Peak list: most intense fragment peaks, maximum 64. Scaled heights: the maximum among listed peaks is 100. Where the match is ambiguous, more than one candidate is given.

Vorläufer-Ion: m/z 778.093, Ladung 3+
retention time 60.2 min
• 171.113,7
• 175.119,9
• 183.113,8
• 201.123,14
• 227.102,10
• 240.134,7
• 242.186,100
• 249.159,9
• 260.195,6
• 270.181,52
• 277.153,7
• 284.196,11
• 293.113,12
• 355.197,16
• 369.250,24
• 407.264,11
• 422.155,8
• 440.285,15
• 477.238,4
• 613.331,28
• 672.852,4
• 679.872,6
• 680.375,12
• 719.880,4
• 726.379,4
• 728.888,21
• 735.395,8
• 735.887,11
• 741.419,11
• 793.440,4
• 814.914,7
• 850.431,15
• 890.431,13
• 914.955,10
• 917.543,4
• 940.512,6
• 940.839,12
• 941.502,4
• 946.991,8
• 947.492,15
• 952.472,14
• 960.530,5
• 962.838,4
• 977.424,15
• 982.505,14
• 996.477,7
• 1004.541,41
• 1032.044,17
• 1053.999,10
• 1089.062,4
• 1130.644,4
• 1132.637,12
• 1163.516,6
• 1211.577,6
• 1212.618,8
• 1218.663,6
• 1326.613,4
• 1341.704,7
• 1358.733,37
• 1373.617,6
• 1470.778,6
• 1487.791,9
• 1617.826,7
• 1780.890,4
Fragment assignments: [(260.20, "y2 +LK"), (407.26, "y3 +F"), (793.44, "y7"), (1004.54, "y9 +PN"), (1132.64, "y10 +K"), (1358.73, "y12 +PE"), (679.87, "y12++"), (1487.79, "y13 +E"), (890.43, "y15++ +YE"), (946.99, "y16++ +L"), (982.51, "y17++ +A"), (1032.04, "y18++ +V"), (270.18, "b2 +[+57.0215]-VL"), (369.25, "b3 +V"), (440.29, "b4 +A"), (1341.70, "y12-NH3"), (735.40, "y13-H2O++"), (735.89, "y13-NH3++"), (242.19, "a2"), (171.11, "int(VA)"), (227.10, "int(EP)"), (249.16, "int(LY-CO)"), (277.15, "int(LY)"), (284.20, "int(LVA)"), (293.11, "int(YE)"), (355.20, "int(PEK)"), (422.16, "int(YEE)"), (477.24, "int(ALYE)"), (947.49, "y16++ isotope")]
First choice: [+57.0215]-VLVALYEEPEKPNSALDFLK - 35%; another sequence or form - 65%
Observed mass: 2331.257 Da

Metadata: Material from Homo sapiens was analysed. Experimental condition: strain: HEK293T; material: cells; treatment: paclitaxel (mitotic arrest); time: mitosis; medium: DMEM with 10% fetal bovine serum; extract: anti-FLAG immunoprecipitation, in-gel digest. Proteolysis: trypsin. Which instrument and fragmentation? Q Exactive HF and HCD.